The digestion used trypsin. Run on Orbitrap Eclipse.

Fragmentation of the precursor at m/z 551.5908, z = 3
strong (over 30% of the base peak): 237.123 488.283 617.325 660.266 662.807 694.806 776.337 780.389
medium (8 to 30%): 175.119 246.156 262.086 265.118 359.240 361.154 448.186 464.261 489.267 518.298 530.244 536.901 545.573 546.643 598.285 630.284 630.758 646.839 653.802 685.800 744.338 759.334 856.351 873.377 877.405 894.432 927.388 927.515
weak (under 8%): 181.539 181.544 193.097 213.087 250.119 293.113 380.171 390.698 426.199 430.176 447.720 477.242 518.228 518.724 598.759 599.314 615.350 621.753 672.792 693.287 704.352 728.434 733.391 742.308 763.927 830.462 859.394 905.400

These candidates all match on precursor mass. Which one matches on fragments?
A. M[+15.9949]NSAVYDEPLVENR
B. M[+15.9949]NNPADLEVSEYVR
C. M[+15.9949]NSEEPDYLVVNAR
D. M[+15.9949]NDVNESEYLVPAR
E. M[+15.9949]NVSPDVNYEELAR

The answer is E, M[+15.9949]NVSPDVNYEELAR.

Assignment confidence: 99%
Peak labels: 617.325: y5+; 488.283: y4+; 780.389: y6+; 660.266: b6+; 448.186: b4+; 873.377: b8+; 894.432: y7+; 361.154: b3+; 759.334: b7+; 265.118: internal-YE-CO; 359.240: y3+; 856.351: b8-NH3+; 877.405: y7-NH3+; 246.156: y2+; 262.086: b2+; 175.119: y1+; 430.176: b4-H2O+; 390.698: y6++; 213.087: internal-PD; 599.314: y5-H2O+; 742.308: b7-NH3+; 293.113: internal-YE; 447.720: y7++; 426.199: internal-PDVN